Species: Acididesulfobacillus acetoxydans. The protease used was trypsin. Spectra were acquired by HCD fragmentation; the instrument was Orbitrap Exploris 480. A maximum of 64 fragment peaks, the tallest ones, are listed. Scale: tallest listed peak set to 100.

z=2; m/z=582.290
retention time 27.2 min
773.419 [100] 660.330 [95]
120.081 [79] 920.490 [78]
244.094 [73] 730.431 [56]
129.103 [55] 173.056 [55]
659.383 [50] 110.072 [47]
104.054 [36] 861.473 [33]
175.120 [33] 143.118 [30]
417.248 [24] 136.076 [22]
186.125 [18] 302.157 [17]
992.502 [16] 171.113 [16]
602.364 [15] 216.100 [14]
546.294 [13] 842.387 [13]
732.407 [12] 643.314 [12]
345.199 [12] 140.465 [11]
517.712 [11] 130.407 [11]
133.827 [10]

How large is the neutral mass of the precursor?
1162.565 Da, calculated as (m/z − 1.00728) × 2.

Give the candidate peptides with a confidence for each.
DGAFLNEIER
Confidence: firm, 99%

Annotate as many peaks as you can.
y6 (773.42), y5 (660.33), imm. F (120.08), y7 (920.49), b3 (244.09), b2 (173.06), y1 (175.12), y3 (417.25), a3 (216.10), y4 (546.29), y5-NH3 (643.31)
Apparently also in the isolation window: GIMMAGGGSLLR, 2+, precursor 581.81. Ions: b2 (171.11), b3 (302.16), y6 (602.36), y7 (659.38), y10 (992.50)